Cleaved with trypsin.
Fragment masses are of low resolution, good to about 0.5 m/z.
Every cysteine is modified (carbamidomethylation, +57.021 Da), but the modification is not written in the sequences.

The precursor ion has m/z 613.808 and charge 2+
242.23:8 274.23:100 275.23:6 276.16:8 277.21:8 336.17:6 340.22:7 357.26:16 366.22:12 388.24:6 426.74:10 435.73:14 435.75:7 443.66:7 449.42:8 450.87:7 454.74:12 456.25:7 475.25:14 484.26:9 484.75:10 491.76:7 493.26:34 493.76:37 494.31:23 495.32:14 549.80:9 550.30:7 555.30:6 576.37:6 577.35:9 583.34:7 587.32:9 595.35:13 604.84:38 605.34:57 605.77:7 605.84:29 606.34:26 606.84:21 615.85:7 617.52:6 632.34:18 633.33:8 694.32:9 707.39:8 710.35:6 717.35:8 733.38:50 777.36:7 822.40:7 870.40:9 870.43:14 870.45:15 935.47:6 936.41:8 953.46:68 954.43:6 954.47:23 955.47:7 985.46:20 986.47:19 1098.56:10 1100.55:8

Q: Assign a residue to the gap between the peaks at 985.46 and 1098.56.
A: The gap is 113.10, which matches leucine or isoleucine (L/I), residue mass 113.08.

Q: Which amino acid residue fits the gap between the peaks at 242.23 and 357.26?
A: Observed 115.03, residue mass 115.03, matched to aspartate (D).

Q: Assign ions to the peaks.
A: 242.23 (b2) | 274.23 (y2) | 340.22 (b3-NH3) | 357.26 (b3) | 426.74 (y7-H2O^2+) | 435.73 (y7^2+) | 484.26 (y8-H2O^2+) | 493.26 (y8^2+) | 494.31 (b4) | 549.80 (y9^2+) | 577.35 (b5-H2O) | 595.35 (b5) | 604.84 (parent-H2O^2+) | 632.34 (y5) | 633.33 (y5 isotope) | 707.39 (b6-NH3) | 733.38 (y6) | 870.45 (y7) | 935.47 (b8-H2O) | 936.41 (b8-NH3) | 953.46 (b8) | 954.43 (b8 isotope) | 985.46 (y8) | 1098.56 (y9)

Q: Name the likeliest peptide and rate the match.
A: KLDHTENDVR - 0.99

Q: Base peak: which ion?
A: Identity of m/z 274.23: y2 - the last 2 residues (VR), charge 1+.